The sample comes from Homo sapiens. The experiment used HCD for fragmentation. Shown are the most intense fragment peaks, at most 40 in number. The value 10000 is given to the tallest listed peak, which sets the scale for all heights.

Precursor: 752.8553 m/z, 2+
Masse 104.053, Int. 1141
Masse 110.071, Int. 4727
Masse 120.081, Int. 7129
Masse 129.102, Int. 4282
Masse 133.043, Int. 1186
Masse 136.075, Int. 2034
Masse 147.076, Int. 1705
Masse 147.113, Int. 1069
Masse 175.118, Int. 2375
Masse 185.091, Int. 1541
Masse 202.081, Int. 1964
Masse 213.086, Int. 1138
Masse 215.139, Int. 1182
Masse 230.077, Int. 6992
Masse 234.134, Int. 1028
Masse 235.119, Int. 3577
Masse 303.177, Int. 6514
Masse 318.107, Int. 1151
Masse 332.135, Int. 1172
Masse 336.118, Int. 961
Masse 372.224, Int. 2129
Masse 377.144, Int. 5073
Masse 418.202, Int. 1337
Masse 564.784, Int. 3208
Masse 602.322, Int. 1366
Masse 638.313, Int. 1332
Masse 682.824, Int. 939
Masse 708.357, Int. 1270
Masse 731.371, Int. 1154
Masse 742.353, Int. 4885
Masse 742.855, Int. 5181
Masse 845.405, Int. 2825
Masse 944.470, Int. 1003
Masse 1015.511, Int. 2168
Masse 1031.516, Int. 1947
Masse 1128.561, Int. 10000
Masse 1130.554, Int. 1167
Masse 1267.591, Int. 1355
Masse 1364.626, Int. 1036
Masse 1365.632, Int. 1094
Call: NDFPSVNEAIDQR (very strong, 99%)
Modified residues: none
Calculated mass: 1503.6954 Da
Error: +0.4 ppm
Share of listed intensity explained: 54%
Backbone bonds with an ion: 10 of 12
Protein match: Mediator of RNA polymerase II transcription subunit 22 (MED22, Q15528)
Location: 89-101
Species: Homo sapiens
Precursor neutral mass: 1503.696 Da
Residues the ladder does not order: N1-D2, A9-I10
Ions assigned:
1128.561,y10+
120.081,immonium F
230.077,b2+
303.177,y2+
377.144,b3+
564.784,y10++
845.405,y7+
175.118,y1+
202.081,a2+
1031.516,y9+
185.091,int. PS
602.322,y5+
418.202,y3+
638.313,y11++
731.371,y6+
944.470,y8+